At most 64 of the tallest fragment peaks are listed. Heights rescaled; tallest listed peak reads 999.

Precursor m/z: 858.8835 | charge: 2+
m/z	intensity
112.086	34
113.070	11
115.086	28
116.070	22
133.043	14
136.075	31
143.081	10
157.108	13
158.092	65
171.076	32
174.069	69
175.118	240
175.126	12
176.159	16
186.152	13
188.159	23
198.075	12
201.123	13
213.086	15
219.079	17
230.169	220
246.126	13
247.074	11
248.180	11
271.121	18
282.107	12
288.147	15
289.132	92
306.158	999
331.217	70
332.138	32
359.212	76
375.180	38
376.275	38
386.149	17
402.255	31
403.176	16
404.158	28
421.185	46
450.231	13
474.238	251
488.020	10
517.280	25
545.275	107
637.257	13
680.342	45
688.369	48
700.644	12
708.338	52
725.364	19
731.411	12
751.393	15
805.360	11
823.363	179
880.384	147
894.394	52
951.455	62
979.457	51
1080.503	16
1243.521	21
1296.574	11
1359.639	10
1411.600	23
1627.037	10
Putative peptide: (tmt)-EDAYDGVTSEN(deam)MR (confident)
Modifications: a TMT 6/10/11-plex tag on the N-terminus and deamidation on N11 | Molecular formula: C67[13C]4H110N17[15N]O29S | Calculated mass: 1715.7511 Da | Mass error: +0.8 ppm | Share of listed intensity explained: 83% | Bond coverage: 11 of 12 | Protein: Transmembrane protein 106B (TMEM106B, Q9NUM4) | Residues: 15-27 | Species: Homo sapiens | Measured neutral mass: 1715.752 Da | Residues the ladder does not order: S9-E10
Fragment matches: y1 at 175.118; y2 at 306.158; y3 at 421.185; y5 at 637.257; y8 at 894.394; y11 at 1243.521; b1 at 359.212; b2 at 474.238; b3 at 545.275; b4 at 708.338; b5 at 823.363; b6 at 880.384; b7 at 979.457; b8 at 1080.503; b10 at 1296.574; b11 at 1411.600; y1-H2O at 157.108; y1-NH3 at 158.092; y2-H2O at 288.147; y2-NH3 at 289.132; y3-H2O at 403.176; y3-NH3 at 404.158; b5-H2O at 805.360; a1 at 331.217; a3 at 517.280; a4 at 680.342; a7 at 951.455; internal VT at 201.123; internal N(deam)M-CO at 219.079; internal N(deam)M at 247.074; Imm-R-NH3 at 112.086; Imm-Y at 136.075; intact tag at 230.169

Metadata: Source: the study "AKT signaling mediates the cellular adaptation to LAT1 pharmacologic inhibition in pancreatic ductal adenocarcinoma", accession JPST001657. Organism of origin: Homo sapiens. Cell lysates digested, labelled with tandem mass tags, phosphopeptides enriched by immobilized metal affinity chromatography (stepwise elution fractions); LC-MS/MS on a Q Exactive with MS2-based TMT quantitation. The sample: strain: MIA PaCa-2; material: cells. Digestion protease: trypsin. Recorded on Q Exactive.